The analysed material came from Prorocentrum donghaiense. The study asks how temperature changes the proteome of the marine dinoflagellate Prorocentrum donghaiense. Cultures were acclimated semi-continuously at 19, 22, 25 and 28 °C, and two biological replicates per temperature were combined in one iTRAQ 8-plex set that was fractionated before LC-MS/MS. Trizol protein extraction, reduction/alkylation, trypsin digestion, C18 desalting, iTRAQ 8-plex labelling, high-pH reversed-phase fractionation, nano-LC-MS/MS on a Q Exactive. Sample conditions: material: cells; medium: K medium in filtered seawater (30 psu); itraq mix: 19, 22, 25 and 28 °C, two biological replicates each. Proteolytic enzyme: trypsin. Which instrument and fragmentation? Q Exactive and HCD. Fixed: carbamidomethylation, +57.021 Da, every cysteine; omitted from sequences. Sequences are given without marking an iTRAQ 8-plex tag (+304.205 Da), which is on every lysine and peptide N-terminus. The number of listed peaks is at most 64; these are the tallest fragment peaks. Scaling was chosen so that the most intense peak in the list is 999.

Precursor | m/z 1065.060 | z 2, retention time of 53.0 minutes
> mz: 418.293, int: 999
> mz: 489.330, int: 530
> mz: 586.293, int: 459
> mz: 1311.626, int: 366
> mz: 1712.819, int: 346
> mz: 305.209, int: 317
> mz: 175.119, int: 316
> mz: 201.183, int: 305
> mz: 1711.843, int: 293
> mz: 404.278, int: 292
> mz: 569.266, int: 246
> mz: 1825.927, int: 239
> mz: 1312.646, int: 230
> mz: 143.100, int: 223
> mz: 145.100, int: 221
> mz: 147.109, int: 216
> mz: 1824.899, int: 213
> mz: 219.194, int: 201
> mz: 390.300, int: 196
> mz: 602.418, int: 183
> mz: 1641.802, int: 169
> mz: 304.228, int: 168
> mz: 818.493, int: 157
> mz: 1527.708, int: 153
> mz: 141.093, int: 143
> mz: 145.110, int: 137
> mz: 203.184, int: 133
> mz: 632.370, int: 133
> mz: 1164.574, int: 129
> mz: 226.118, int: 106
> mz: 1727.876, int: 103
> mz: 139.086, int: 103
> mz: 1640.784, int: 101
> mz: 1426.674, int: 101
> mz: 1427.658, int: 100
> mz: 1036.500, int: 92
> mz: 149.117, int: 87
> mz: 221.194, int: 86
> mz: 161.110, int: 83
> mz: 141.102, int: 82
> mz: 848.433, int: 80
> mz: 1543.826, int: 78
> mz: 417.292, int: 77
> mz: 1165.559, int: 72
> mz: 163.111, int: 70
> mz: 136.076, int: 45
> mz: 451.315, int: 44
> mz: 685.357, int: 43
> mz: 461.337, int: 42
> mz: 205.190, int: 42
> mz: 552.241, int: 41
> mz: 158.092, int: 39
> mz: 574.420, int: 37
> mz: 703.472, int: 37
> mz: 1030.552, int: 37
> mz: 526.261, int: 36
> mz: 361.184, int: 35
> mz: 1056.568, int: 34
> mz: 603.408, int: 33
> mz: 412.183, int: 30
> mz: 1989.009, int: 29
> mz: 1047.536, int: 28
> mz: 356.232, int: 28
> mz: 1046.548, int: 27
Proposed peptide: IALTDFGASTYVPQGER
Conf.: 99%
Modified residues: only the fixed ones
Chemical formula: C88[13C]7H149N24[15N]O30
Calculated mass: 2128.1107 Da
Share of listed intensity explained: 50%
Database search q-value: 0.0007
Protein: Protein kinase domain-containing protein (PCOR1329_LOCUS44321, A0ABN9U1F8)
Residues: 71-87
Stretches of unproven order: G7-A8, S9-T10, P13-Q14, G15-E16
Ions assigned:
b1 418.293
b2 489.330
y5 586.293
y12 1311.626
y1 175.119
y16 1711.843
y5-NH3 569.266
a1 390.300
b3 602.418
b5 818.493
y14 1527.708
y11 1164.574
int. PQ 226.118
y15 1640.784
y13 1426.674
y9 1036.500
y7 848.433
b12 1543.826
imm(Y) 136.076
y6 685.357
a2 461.337
y1-NH3 158.092
a3 574.420
b4 703.472
y3 361.184
p-NH3²⁺ 1056.568
int. PQGE 412.183